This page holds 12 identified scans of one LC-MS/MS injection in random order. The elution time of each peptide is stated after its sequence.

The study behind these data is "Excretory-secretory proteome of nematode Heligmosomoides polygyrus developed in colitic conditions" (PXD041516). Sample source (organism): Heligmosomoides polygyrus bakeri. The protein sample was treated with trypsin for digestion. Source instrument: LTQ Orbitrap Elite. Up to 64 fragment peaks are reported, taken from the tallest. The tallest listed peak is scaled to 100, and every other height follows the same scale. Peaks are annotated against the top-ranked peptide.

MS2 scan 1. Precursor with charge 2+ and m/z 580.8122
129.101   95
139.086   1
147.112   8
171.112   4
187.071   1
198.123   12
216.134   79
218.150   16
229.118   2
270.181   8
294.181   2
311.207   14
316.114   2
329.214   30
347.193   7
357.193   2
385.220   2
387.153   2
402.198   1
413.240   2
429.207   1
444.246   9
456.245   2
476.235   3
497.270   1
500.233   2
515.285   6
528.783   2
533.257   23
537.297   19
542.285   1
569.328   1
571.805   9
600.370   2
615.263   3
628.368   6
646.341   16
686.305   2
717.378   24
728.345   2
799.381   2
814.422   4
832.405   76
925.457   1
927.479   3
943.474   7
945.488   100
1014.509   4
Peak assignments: 147.112 -> y1 +K; 218.150 -> y2 +A; 347.193 -> y3 +E; 476.235 -> y4 +E; 533.257 -> y5 +G; 646.341 -> y6 +L; 717.378 -> y7 +A; 832.405 -> y8 +D; 945.488 -> y9 +I; 537.297 -> y10^2 +K; 216.134 -> b2 +SK; 444.246 -> b4 +ID; 515.285 -> b5 +A; 628.368 -> b6 +L; 814.422 -> b8 +GE; 943.474 -> b9 +E; 1014.509 -> b10 +A; 129.101 -> y1-H2O; 927.479 -> y9-H2O; 528.783 -> y10-NH3^2; 198.123 -> b2-H2O; 311.207 -> b3-H2O; 497.270 -> b5-H2O; 925.457 -> b9-H2O; 600.370 -> a6; 571.805 -> precursor-H2O^2; 171.112 -> int. LG; 187.071 -> int. DA; 229.118 -> int. ID; 316.114 -> int. GEE; 387.153 -> int. GEEA; 413.240 -> int. IDAL
Leading candidate: SKIDALGEEAK [99%]
Elution time: 40.7 minutes

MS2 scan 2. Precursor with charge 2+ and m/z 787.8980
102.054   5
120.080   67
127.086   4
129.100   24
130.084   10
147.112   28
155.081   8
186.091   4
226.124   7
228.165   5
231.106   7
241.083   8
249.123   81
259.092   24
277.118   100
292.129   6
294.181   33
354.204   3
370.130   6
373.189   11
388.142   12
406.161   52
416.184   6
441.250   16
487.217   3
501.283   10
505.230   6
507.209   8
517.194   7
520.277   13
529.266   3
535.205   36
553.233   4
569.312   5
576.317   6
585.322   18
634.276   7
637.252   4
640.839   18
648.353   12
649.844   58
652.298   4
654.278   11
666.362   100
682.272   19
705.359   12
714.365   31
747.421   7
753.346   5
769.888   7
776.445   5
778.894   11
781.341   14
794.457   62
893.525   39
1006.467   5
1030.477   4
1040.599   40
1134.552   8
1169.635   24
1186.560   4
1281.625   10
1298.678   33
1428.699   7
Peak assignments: 147.112 -> y1 +K; 294.181 -> y2 +F; 441.250 -> y3 +F; 569.312 -> y4 +Q; 666.362 -> y5 +P; 794.457 -> y6 +K; 893.525 -> y7 +V; 1040.599 -> y8 +F; 1169.635 -> y9 +E; 585.322 -> y9^2; 1298.678 -> y10 +E; 649.844 -> y10^2; 714.365 -> y11^2 +E; 277.118 -> b2 +FE; 406.161 -> b3 +E; 535.205 -> b4 +E; 682.272 -> b5 +F; 781.341 -> b6 +V; 1134.552 -> b9 +KPQ; 1281.625 -> b10 +F; 1428.699 -> b11 +F; 130.084 -> y1-NH3; 576.317 -> y9-H2O^2; 640.839 -> y10-H2O^2; 705.359 -> y11-H2O^2; 517.194 -> b4-H2O; 249.123 -> a2; 507.209 -> a4; 654.278 -> a5; 753.346 -> a6; 778.894 -> precursor-H2O^2; 241.083 -> int. EE-H2O; 259.092 -> int. EE; 373.189 -> int. PQF; 501.283 -> int. KPQF; 505.230 -> int. EEFV; 102.054 -> imm E; 120.080 -> imm F
Leading candidate: FEEEFVKPQFFK [99%]
Elution time: 100.8 minutes

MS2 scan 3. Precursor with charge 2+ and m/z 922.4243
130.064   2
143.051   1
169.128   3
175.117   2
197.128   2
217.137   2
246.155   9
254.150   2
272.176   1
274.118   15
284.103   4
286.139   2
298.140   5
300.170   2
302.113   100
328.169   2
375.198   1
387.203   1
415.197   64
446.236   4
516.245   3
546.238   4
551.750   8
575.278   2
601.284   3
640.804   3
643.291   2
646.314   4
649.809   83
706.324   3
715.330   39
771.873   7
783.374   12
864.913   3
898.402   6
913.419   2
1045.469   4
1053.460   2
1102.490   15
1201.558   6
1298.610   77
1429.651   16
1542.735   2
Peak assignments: 175.117 -> y1 +R; 246.155 -> y2 +A; 375.198 -> y3 +E; 446.236 -> y4 +A; 575.278 -> y5 +E; 646.314 -> y6 +A; 783.374 -> y7 +H; 898.402 -> y8 +D; 1045.469 -> y9 +F; 1102.490 -> y10 +G; 551.750 -> y10^2; 1201.558 -> y11 +V; 601.284 -> y11^2; 1298.610 -> y12 +P; 649.809 -> y12^2; 1429.651 -> y13 +M; 715.330 -> y13^2; 1542.735 -> y14 +I; 771.873 -> y14^2; 864.913 -> y15^2 +W; 302.113 -> b2 +DW; 415.197 -> b3 +I; 546.238 -> b4 +M; 643.291 -> b5 +P; 640.804 -> y12-H2O^2; 706.324 -> y13-H2O^2; 284.103 -> b2-H2O; 274.118 -> a2; 387.203 -> a3; 913.419 -> precursor-H2O^2; 197.128 -> int. PV; 254.150 -> int. PVG; 272.176 -> int. WI-CO; 300.170 -> int. WI; 328.169 -> int. MPV; 516.245 -> int. PVGFD
Leading candidate: DWIMPVGFDHAEAEAR [99%]
Elution time: 109.4 minutes

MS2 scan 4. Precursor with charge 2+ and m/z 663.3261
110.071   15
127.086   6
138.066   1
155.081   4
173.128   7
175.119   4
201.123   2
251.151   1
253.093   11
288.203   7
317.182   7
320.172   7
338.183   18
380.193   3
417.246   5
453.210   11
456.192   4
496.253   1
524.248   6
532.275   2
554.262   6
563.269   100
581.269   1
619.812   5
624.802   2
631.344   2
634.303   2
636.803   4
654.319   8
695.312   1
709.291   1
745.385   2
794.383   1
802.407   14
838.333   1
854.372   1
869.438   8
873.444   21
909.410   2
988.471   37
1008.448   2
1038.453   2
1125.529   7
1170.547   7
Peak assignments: 175.119 -> y1 +R; 288.203 -> y2 +L; 417.246 -> y3 +E; 532.275 -> y4 +D; 631.344 -> y5 +V; 745.385 -> y6 +N; 802.407 -> y7 +G; 873.444 -> y8 +A; 988.471 -> y9 +D; 1125.529 -> y10 +H; 563.269 -> y10^2; 619.812 -> y11^2 +L; 201.123 -> b2 +SL; 338.183 -> b3 +H; 453.210 -> b4 +D; 524.248 -> b5 +A; 581.269 -> b6 +G; 695.312 -> b7 +N; 794.383 -> b8 +V; 909.410 -> b9 +D; 1038.453 -> b10 +E; 554.262 -> y10-H2O^2; 320.172 -> b3-H2O; 173.128 -> a2; 496.253 -> a5; 654.319 -> precursor-H2O^2; 251.151 -> int. LH; 253.093 -> int. HD; 110.071 -> imm H
Leading candidate: SLHDAGNVDELR [99%]
Elution time: 46.1 minutes

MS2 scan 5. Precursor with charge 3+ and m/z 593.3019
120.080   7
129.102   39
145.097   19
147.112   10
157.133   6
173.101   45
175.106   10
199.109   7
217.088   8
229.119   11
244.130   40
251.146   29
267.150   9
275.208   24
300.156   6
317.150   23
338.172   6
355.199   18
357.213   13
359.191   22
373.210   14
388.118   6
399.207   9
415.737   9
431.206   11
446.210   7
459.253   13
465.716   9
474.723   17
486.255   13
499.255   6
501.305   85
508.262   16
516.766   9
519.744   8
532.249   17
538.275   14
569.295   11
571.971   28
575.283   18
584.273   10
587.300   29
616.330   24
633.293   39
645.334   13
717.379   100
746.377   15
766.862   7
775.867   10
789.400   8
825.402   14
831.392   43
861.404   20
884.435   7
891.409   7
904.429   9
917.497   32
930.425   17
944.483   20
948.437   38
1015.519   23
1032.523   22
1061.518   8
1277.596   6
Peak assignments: 147.112 -> y1 +K; 275.208 -> y2 +K; 501.305 -> y4 +PE; 616.330 -> y5 +D; 717.379 -> y6 +T; 359.191 -> y6^2; 415.737 -> y7^2 +I; 917.497 -> y8 +S; 459.253 -> y8^2; 1032.523 -> y9 +D; 516.766 -> y9^2; 775.867 -> y13^2; 825.402 -> y14^2 +V; 357.213 -> b3 +KVE; 486.255 -> b4 +E; 633.293 -> b5 +M(ox); 317.150 -> b5^2; 746.377 -> b6 +I; 861.404 -> b7 +D; 431.206 -> b7^2; 948.437 -> b8 +S; 474.723 -> b8^2; 1061.518 -> b9 +I; 1277.596 -> b11 +TD; 129.102 -> y1-H2O; 300.156 -> y5-NH3^2; 766.862 -> y13-H2O^2; 569.295 -> b5-CH4SO; 884.435 -> b8-CH4SO; 930.425 -> b8-H2O; 465.716 -> b8-H2O^2; 571.971 -> precursor-CH4SO^3; 587.300 -> precursor-H2O^3; 229.119 -> int. VE; 355.199 -> int. PEK
Leading candidate: KVEEM(ox)IDSITDPEKK [99%]
Elution time: 54.8 minutes

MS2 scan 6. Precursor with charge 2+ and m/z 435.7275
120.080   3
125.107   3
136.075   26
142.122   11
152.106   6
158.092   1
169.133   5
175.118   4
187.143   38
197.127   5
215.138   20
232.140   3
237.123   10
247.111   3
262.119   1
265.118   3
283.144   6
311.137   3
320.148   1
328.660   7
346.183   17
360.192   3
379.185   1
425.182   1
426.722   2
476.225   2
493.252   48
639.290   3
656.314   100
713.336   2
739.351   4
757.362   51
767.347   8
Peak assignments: 175.118 -> y1 +R; 232.140 -> y2 +G; 346.183 -> y3 +N; 493.252 -> y4 +F; 656.314 -> y5 +Y; 328.660 -> y5^2; 757.362 -> y6 +T; 379.185 -> y6^2; 215.138 -> b2 +LT; 158.092 -> y1-NH3; 476.225 -> y4-NH3; 639.290 -> y5-NH3; 320.148 -> y5-NH3^2; 739.351 -> y6-H2O; 197.127 -> b2-H2O; 360.192 -> b3-H2O; 187.143 -> a2; 426.722 -> precursor-H2O^2; 237.123 -> int. TY-CO; 262.119 -> int. FN; 265.118 -> int. TY; 283.144 -> int. YF-CO; 311.137 -> int. YF; 425.182 -> int. YFN; 120.080 -> imm F; 136.075 -> imm Y
Leading candidate: LTYFNGR [99%]
Elution time: 52.8 minutes

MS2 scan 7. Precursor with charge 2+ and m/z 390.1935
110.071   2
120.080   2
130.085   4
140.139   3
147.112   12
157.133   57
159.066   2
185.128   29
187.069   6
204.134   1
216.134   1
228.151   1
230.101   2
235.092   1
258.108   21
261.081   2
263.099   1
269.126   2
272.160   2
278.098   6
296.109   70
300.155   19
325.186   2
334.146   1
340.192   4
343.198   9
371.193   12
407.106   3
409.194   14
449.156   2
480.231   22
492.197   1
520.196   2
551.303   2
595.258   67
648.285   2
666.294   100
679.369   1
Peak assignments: 147.112 -> y1 +K; 296.109 -> y2 +C(mmts); 409.194 -> y3 +I; 480.231 -> y4 +A; 595.258 -> y5 +D; 666.294 -> y6 +A; 185.128 -> b2 +LA; 300.155 -> b3 +D; 371.193 -> b4 +A; 130.085 -> y1-NH3; 278.098 -> y2-H2O; 648.285 -> y6-H2O; 157.133 -> a2; 272.160 -> a3; 343.198 -> a4; 187.069 -> int. AD; 258.108 -> int. ADA
Leading candidate: LADAIC(mmts)K [99%]
Elution time: 61.9 minutes

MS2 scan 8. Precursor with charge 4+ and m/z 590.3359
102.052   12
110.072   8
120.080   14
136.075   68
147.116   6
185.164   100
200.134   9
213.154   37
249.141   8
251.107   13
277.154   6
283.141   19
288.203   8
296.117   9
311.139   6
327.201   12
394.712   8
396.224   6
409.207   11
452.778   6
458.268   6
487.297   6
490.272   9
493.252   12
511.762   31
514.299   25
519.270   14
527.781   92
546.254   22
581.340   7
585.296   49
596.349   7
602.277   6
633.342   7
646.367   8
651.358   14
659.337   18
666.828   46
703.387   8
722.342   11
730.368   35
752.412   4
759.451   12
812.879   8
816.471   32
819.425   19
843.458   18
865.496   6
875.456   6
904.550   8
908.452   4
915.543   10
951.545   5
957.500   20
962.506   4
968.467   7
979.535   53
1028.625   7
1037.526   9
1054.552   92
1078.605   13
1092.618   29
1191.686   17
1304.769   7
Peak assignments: 546.254 -> y4; 659.337 -> y5 +I; 730.368 -> y6 +A; 843.458 -> y7 +L; 957.500 -> y8 +N; 1054.552 -> y9 +P; 527.781 -> y9^2; 327.201 -> b3 +LVN; 915.543 -> b8; 1028.625 -> b9 +L; 1191.686 -> b10 +Y; 596.349 -> b10^2; 1304.769 -> b11 +I; 1037.526 -> y9-NH3; 519.270 -> y9-NH3^2; 185.164 -> a2; 277.154 -> int. LY; 396.224 -> int. PNLA; 493.252 -> int. NIQH; 646.367 -> int. PNLAIH; 110.072 -> imm H; 136.075 -> imm Y
Leading candidate: LVNIQHPILYIPNLAIHLC(mmts)K [99%]
Elution time: 147.1 minutes

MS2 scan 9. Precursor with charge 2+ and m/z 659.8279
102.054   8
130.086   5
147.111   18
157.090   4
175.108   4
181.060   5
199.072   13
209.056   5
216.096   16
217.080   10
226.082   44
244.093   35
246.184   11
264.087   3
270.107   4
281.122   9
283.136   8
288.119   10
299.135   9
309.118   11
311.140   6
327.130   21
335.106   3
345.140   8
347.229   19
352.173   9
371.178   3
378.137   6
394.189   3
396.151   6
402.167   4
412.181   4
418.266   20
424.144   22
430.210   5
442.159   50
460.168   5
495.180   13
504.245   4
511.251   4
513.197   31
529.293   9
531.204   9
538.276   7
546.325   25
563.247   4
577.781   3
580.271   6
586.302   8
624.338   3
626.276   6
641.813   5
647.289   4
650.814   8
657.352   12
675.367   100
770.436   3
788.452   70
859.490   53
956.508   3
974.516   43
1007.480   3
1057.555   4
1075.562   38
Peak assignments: 147.111 -> y1 +K; 246.184 -> y2 +V; 347.229 -> y3 +T; 418.266 -> y4 +A; 546.325 -> y5 +Q; 675.367 -> y6 +E; 788.452 -> y7 +I; 859.490 -> y8 +A; 974.516 -> y9 +D; 1075.562 -> y10 +T; 244.093 -> b2 +EN; 345.140 -> b3 +T; 460.168 -> b4 +D; 531.204 -> b5 +A; 130.086 -> y1-NH3; 529.293 -> y5-NH3; 657.352 -> y6-H2O; 770.436 -> y7-H2O; 956.508 -> y9-H2O; 1057.555 -> y10-H2O; 586.302 -> y11-H2O^2; 226.082 -> b2-H2O; 327.130 -> b3-H2O; 442.159 -> b4-H2O; 513.197 -> b5-H2O; 626.276 -> b6-H2O; 102.054 -> a1; 216.096 -> a2; 199.072 -> int. TD-H2O; 217.080 -> int. TD; 270.107 -> int. TDA-H2O; 288.119 -> int. TDA
Leading candidate: ENTDAIEQATVK [99%]
Elution time: 47.2 minutes

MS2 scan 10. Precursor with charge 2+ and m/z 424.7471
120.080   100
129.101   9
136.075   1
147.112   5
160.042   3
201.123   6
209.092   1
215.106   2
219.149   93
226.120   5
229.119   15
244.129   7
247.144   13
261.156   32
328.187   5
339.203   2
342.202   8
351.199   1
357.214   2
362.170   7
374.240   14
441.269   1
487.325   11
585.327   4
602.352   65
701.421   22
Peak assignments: 147.112 -> y1 +K; 261.156 -> y2 +N; 374.240 -> y3 +L; 487.325 -> y4 +L; 602.352 -> y5 +D; 701.421 -> y6 +V; 247.144 -> b2 +FV; 362.170 -> b3 +D; 129.101 -> y1-H2O; 244.129 -> y2-NH3; 357.214 -> y3-NH3; 585.327 -> y5-NH3; 219.149 -> a2; 201.123 -> int. DL-CO; 229.119 -> int. DL; 328.187 -> int. VDL; 342.202 -> int. DLL; 441.269 -> int. VDLL; 120.080 -> imm F
Leading candidate: FVDLLNK [99%]
Elution time: 81.9 minutes

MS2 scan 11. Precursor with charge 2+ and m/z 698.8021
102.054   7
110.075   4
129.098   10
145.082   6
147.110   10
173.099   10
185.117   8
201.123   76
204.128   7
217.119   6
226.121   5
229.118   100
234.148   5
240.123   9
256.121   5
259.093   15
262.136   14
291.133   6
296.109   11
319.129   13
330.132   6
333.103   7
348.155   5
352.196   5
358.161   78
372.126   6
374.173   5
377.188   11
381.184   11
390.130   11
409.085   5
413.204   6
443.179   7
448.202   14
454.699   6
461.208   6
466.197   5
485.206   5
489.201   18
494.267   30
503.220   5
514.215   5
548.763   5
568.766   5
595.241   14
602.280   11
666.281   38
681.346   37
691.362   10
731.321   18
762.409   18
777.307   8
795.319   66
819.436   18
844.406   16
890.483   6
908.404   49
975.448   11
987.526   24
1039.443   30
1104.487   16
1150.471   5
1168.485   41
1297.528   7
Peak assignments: 147.110 -> y1 +K; 262.136 -> y2 +D; 448.202 -> y4 +AD; 595.241 -> y5 +M(ox); 666.281 -> y6 +A; 795.319 -> y7 +E; 908.404 -> y8 +I; 454.699 -> y8^2; 1039.443 -> y9 +M; 1168.485 -> y10 +E; 1297.528 -> y11 +E; 229.118 -> b2 +VE; 358.161 -> b3 +E; 489.201 -> b4 +M; 602.280 -> b5 +I; 731.321 -> b6 +E; 777.307 -> y7-H2O; 844.406 -> y8-CH4SO; 975.448 -> y9-CH4SO; 1104.487 -> y10-CH4SO; 1150.471 -> y10-H2O; 201.123 -> a2; 461.208 -> a4; 259.093 -> int. EE; 374.173 -> int. EMI; 390.130 -> int. EEM; 503.220 -> int. EEMI; 102.054 -> imm E
Leading candidate: VEEMIEAM(ox)ADDK [99%]
Elution time: 52.3 minutes

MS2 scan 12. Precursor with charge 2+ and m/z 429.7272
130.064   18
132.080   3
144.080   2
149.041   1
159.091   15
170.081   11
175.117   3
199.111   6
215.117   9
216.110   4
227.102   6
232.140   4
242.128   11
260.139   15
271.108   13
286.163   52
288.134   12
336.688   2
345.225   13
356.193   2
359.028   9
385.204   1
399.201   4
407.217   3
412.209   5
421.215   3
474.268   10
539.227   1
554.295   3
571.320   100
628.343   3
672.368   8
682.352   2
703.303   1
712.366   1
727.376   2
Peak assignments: 175.117 -> y1 +R; 232.140 -> y2 +G; 345.225 -> y3 +L; 474.268 -> y4 +E; 571.320 -> y5 +P; 286.163 -> y5^2; 672.368 -> y6 +T; 336.688 -> y6^2; 288.134 -> b2 +WT; 215.117 -> y2-NH3; 554.295 -> y5-NH3; 260.139 -> a2; 421.215 -> precursor-NH3^2; 227.102 -> int. PE; 159.091 -> imm W
Leading candidate: WTPELGR [99%]
Elution time: 64.1 minutes